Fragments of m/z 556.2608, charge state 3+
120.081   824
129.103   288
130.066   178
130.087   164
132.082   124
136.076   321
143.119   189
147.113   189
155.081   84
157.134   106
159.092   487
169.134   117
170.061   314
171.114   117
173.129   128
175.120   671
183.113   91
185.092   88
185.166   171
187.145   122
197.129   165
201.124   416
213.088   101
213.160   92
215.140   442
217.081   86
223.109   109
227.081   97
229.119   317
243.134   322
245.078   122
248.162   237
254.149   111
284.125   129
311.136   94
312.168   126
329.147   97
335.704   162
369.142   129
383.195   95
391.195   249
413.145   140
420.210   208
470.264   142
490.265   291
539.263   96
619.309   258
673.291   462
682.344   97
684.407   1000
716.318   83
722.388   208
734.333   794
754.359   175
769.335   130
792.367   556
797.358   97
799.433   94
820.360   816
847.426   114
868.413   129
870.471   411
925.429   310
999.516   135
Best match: ARDESGGFIDEVTDR
Confidence: firm, 99%
Modified residues: none
Elemental formula: C68H107N21O28
Monoisotopic mass: 1665.7594 Da
Error: +0.7 ppm
Explained intensity: 34%
From protein: Threonine synthase (thrC2, A0ABY3YYI6)
Position in protein: 262-276
Species: Streptomyces rimosus
Neutral mass: 1665.761 Da
Assignments:
F immonium 120.081
b(8) 820.360
y(6) 734.333
y(1) 175.120
a(8) 792.367
b(7) 673.291
y(4) 490.265
y(5) 619.309
y(3) 391.195
y(7) 847.426
y(6)-H2O 716.318

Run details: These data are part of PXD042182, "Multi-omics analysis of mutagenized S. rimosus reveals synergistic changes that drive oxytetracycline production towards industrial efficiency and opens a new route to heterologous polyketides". Sample origin: Streptomyces rimosus subsp. rimosus. Cleavage enzyme: trypsin. Data acquired on Q Exactive HF. Fragment peaks have been charge-reduced to 1+ wherever their charge could be determined.